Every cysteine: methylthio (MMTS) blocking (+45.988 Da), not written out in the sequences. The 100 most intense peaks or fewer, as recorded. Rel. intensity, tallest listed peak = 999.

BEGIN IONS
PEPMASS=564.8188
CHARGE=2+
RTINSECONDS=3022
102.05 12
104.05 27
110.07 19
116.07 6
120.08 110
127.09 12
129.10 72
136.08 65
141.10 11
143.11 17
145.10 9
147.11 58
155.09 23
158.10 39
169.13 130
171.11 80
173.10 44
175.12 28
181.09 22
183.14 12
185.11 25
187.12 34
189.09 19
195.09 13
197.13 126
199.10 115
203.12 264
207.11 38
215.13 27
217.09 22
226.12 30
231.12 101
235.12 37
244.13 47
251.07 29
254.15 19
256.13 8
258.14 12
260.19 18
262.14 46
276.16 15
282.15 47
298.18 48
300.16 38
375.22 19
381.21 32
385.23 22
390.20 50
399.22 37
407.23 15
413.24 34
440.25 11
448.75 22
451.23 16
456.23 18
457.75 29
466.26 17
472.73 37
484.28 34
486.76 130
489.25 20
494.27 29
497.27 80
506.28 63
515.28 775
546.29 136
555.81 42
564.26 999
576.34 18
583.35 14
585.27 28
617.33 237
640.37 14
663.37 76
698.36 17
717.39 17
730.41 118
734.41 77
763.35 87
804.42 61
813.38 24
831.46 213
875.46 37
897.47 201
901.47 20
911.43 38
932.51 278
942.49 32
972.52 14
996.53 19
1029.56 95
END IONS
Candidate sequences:
1. VPTTIAGVQDK 99%
Mods: none
Molecular formula: C49H85N13O17
Monoisotopic mass: 1127.6186 Da
Precursor error: +3.9 ppm
Matched intensity: 40%
Cleavages seen: 10 of 10
Organism: Heligmosomoides polygyrus
Precursor neutral mass: 1127.623 Da
Residues whose order the peaks leave open: none
Ions assigned: 129.10: y1-H2O+; 147.11: y1+; 197.13: b2+; 244.13: y2-H2O+; 262.14: y2+; 298.18: b3+; 300.16: y6-H2O++; 381.21: b4-H2O+; 390.20: y3+; 407.23: y8-H2O++; 457.75: y9-H2O++; 484.28: int. PTTIA; 506.28: y10-H2O++; 515.28: y10++; 546.29: y5+; 555.81: precursor-H2O++; 583.35: b6+; 617.33: y6+; 640.37: b7+; 730.41: y7+; 831.46: y8+; 932.51: y9+; 1029.56: y10+

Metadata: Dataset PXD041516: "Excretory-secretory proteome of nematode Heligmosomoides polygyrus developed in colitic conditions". Material from Heligmosomoides polygyrus bakeri was analysed. Peptides were generated by digestion with trypsin. The spectra were recorded on LTQ Orbitrap Elite.